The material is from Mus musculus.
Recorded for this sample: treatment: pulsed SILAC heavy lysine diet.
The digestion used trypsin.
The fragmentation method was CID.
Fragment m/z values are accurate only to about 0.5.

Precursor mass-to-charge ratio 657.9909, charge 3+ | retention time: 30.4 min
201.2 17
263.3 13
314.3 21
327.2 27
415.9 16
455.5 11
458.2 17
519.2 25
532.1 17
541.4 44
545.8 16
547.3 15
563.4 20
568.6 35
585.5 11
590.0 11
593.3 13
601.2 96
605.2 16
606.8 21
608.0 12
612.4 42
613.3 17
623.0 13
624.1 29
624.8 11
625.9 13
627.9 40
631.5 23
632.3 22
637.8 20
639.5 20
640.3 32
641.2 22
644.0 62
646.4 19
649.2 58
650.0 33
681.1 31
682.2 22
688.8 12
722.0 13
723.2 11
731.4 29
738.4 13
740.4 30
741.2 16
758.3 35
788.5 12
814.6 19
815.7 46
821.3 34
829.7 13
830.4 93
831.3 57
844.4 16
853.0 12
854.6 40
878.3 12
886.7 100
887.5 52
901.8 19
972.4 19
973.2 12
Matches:
1. AELAK(+6.02)YM(+15.99)C(+57.02)ENQATISSK(+6.02)	0.99
Chemical formula: C69[13C]12H134N22O30S2
Mass error: +1.4 ppm
Bond coverage: 8 of 16
Protein: Albumin (Alb, P07724)
Protein positions: 282-298
Species: Mus musculus
Precursor neutral mass: 1970.951 Da
Order not shown by the fragments: A1-E2, A4-K5, Y6-E9, T13-I14, S15-K17
Peak identities: 201.2 is b2, 314.3 is b3, 327.2 is y3, 519.2 is b5, 541.4 is y5, 612.4 is y6, 613.3 is y6 M+1, 681.1 is b11++, 740.4 is y7, 814.6 is b14-H2O++, 854.6 is y8, 886.7 is y15++